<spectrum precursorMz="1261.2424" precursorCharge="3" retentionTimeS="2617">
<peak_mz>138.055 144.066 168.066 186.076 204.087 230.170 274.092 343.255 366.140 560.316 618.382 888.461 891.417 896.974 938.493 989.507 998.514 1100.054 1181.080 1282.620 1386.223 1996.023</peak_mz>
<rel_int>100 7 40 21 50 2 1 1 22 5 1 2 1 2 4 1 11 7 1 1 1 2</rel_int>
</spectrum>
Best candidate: [TMT6plex]-IFQANVSEDAAVGSR, glycosylated (about 1988 Da of glycan, composition uncertain), taking the precursor as the M+1 isotope peak - 0.90
Precursor neutral mass: 3780.705 Da
Interpreted peaks: 560.316 y(6), 891.417 y(9), 343.255 b(1), 618.382 b(3), 138.055 HexNAc fragment oxonium, 144.066 HexNAc fragment oxonium, 168.066 HexNAc-2H2O oxonium, 186.076 HexNAc-H2O oxonium, 204.087 HexNAc oxonium, 366.140 HexHexNAc oxonium, 896.974 Y0^2, 998.514 Y1^2, 1100.054 Y2^2, 1181.080 Y3^2, 1996.023 Y1, 230.170 whole tag

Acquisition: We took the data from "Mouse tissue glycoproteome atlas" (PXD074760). Species of origin: Mus musculus. Experimental condition: strain: C57BL/6N; material: small intestine; extract: glycopeptide enriched (ZIC-HILIC); sex: 5 male and 5 female mice plus pooled reference in one TMT set. For digestion, trypsin was used. The peptide ions were fragmented by HCD; the mass spectrometer was Orbitrap Exploris 240.